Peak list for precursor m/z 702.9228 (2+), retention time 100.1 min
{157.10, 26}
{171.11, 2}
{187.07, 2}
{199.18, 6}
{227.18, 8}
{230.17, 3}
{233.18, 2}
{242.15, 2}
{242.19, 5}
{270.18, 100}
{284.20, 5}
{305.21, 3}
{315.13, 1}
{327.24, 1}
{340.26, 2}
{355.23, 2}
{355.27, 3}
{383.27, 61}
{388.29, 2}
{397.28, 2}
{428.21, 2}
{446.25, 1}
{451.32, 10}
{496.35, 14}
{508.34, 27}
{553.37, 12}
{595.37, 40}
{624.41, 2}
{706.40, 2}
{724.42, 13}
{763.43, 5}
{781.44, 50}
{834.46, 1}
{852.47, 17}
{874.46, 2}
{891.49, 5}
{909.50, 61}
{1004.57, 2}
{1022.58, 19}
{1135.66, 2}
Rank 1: LGVLGDVRSGK[TMTpro], probability 0.85
Elemental formula: C55[13C]7H110N16[15N]2O18
Monoisotopic mass: 1403.8421 Da
Bond coverage: 6 of 10
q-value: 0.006
Order not shown by the fragments: L1-G2, G5-R8
What each peak is: 451.32 [y1]; 508.34 [y2]; 595.37 [y3]; 171.11 [b2]; 270.18 [b3]; 383.27 [b4]; 242.19 [a3]; 355.27 [a4]; 157.10 [internal-GV]; 305.21 [tag ion]

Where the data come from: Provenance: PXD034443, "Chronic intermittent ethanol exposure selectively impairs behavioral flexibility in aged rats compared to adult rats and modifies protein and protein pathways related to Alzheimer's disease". Organism(s): Rattus norvegicus. Experimental condition: material: hippocampus; time: aged (70 weeks old at start); tmt mix: ethanol gavage and water gavage rats; fraction: 9. The digest was prepared with trypsin. Source instrument: Q Exactive HF.